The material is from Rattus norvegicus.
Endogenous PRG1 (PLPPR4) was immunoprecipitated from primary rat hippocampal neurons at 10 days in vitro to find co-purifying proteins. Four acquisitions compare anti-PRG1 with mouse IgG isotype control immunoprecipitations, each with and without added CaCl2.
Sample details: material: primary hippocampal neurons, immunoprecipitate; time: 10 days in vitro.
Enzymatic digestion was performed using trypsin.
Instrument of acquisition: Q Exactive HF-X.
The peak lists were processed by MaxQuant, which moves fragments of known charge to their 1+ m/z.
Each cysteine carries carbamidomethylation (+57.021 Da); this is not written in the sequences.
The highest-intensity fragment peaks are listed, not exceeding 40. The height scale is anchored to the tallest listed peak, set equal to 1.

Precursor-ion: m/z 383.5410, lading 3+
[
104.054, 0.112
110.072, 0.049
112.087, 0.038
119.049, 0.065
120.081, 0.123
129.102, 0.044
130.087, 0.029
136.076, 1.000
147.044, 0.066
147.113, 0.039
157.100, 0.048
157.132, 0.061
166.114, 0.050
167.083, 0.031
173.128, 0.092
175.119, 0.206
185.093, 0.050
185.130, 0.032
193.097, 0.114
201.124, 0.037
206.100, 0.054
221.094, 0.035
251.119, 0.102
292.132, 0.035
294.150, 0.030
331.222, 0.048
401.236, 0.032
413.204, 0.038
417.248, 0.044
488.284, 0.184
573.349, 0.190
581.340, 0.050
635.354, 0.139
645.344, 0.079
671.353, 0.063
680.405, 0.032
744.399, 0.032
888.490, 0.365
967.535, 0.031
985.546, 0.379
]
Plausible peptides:
* YPSLDLERR [0.98]
Chemical formula: C50H81N15O16
Precursor mass error: +2.3 ppm
Share of listed intensity explained: 62%
Cleavages seen: 6 of 8
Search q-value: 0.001
Species: Rattus norvegicus
Order not fixed by the main ion series: L4-D5, L6-E7
Assignments: 112.087 imm(R-NH3) | 136.076 imm(Y) | 166.114 y2^2 | 167.083 internal PS-H2O | 173.128 internal SL-CO | 175.119 y1 | 185.093 internal PS | 201.124 internal SL | 331.222 y2 | 401.236 y6^2 | 413.204 internal PSLD | 573.349 y4 | 671.353 b6-H2O | 888.490 y7 | 967.535 y8-H2O | 985.546 y8